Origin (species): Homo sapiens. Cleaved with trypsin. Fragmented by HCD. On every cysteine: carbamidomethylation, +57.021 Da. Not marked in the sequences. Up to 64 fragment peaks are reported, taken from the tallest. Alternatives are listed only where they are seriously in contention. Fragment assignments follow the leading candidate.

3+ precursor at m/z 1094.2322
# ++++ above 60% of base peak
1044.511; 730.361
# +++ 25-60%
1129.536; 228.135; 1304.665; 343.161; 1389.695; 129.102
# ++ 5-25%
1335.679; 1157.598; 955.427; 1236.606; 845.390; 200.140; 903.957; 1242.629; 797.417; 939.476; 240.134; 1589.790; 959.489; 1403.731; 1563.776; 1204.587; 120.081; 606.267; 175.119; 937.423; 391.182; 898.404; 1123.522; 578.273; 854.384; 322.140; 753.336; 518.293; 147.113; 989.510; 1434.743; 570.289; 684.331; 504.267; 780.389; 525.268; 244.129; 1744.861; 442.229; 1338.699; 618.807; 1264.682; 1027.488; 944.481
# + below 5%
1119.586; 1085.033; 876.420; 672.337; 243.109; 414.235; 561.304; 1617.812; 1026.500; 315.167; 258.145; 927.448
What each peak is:
147.113 y1 +K
518.293 y4 +NEK
876.420 y7 +GWD
1044.511 y9 +PA
1157.598 y10 +I
1304.665 y11 +F
1403.731 y12 +V
1589.790 y14 +DA
1264.682 y23^2
322.140 b3 +TYG
606.267 b5 +FH
753.336 b6 +F
854.384 b7 +T
955.427 b8 +T
1123.522 b10 +PA
1236.606 b11 +L
618.807 b11^2
1335.679 b12 +V
1434.743 b13 +V
1563.776 b14 +E
903.957 b16^2 +KD
939.476 b17^2 +A
129.102 y1-18
1026.500 y9-18
1027.488 y9-17
937.423 b8-18
578.273 a5
240.134 EK-18 internal
244.129 KD internal
258.145 EK internal
315.167 KDA internal
414.235 KDAV internal
120.081 imm F
Proposed peptide: TYGFHFTTPALVVEKDAVFIPAGWDNEKK (confident, 99%)
Chemical formula: C155H226N36O43
Precursor mass error: +4.4 ppm
Intensity explained: 53%
From protein: Cytoplasmic dynein 1 light intermediate chain 2 (DYNC1LI2, O43237)
Location: 291-319